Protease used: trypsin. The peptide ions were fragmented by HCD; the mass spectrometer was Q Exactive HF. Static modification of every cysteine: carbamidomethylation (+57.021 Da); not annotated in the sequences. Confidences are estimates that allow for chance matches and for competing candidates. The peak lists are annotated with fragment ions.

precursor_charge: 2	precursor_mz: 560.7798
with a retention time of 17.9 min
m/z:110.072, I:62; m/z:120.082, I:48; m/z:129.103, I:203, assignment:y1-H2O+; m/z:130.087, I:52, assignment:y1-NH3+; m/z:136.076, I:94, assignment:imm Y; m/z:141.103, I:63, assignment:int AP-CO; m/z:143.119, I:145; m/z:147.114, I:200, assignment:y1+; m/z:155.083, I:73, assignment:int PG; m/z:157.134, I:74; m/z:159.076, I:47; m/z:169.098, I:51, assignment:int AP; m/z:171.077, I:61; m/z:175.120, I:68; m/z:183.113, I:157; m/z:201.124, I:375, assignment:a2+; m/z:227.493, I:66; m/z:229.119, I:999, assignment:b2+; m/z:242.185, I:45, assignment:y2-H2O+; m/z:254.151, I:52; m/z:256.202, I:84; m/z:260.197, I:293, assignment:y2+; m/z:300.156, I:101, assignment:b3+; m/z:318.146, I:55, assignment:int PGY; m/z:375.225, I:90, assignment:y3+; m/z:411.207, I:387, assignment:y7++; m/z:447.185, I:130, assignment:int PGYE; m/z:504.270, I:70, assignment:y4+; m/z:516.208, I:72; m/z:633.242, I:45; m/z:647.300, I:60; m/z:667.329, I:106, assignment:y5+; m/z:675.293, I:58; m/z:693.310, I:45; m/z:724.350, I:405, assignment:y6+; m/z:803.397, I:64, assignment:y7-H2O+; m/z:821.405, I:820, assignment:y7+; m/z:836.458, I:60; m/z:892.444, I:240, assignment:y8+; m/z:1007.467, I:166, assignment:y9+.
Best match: LDAPGYEDLK (confidence 99%)
Chemical formula: C50H77N11O18
Theoretical neutral mass: 1119.5448 Da
Mass error: +0.2 ppm
Backbone bonds with an ion: 9 of 9
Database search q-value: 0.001
Order not fixed by the main ion series: none